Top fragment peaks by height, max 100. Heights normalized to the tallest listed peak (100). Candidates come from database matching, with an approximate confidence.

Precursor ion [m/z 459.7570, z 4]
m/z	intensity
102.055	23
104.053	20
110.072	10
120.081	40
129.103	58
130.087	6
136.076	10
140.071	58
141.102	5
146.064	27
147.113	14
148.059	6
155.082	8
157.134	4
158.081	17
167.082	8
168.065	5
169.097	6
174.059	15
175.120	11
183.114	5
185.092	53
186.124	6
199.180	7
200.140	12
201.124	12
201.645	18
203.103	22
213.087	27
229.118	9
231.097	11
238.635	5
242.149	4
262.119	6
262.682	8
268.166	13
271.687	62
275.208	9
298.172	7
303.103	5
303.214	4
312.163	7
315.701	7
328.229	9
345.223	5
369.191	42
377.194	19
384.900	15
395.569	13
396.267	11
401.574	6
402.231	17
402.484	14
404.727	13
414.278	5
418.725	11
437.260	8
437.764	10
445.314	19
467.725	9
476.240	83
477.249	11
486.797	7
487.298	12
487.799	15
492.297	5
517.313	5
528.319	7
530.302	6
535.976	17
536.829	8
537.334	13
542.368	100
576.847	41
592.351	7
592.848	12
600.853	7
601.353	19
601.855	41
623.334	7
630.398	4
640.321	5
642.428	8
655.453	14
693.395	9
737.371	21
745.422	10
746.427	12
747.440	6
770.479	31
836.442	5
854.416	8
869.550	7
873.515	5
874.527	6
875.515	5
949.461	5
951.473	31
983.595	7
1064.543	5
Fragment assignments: 147.113: y1 +K, 275.208: y2 +K, 445.314: y4 +GL, 542.368: y5 +P, 271.687: y5^2, 655.453: y6 +L, 328.229: y6^2, 770.479: y7 +D, 869.550: y8 +V, 983.595: y9 +N, 492.297: y9^2, 535.976: y15^3, 402.231: y15^4, 231.097: b2 +ET, 129.103: y1-H2O, 130.087: y1-NH3, 746.427: y14-NH3^2, 213.087: b2-H2O, 949.461: b9-H2O, 836.442: b16-H2O^2, 102.055: a1, 203.103: a2, 268.166: internal-LPG, 377.194: internal-PAAH, 623.334: internal-PAAHVF, 110.072: imm. H, 120.081: imm. F, 402.484: y15^4 iso1
Potential peptides:
  ETPAAHVFNVDLPGLKK: 0.99
Calculated mass: 1834.9941 Da
Mass error: +2.6 ppm
Bonds covered: 9 of 16
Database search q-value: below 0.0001
Observed mass: 1834.999 Da

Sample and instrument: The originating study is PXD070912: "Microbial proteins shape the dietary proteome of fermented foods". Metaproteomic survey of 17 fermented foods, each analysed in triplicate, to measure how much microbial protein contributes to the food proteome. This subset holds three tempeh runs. Conditions of this sample: material: tempeh; extract: SDS lysate, S-Trap tryptic peptides. The digesting enzyme was trypsin. Spectra were acquired by HCD fragmentation; the instrument was Orbitrap Exploris 480.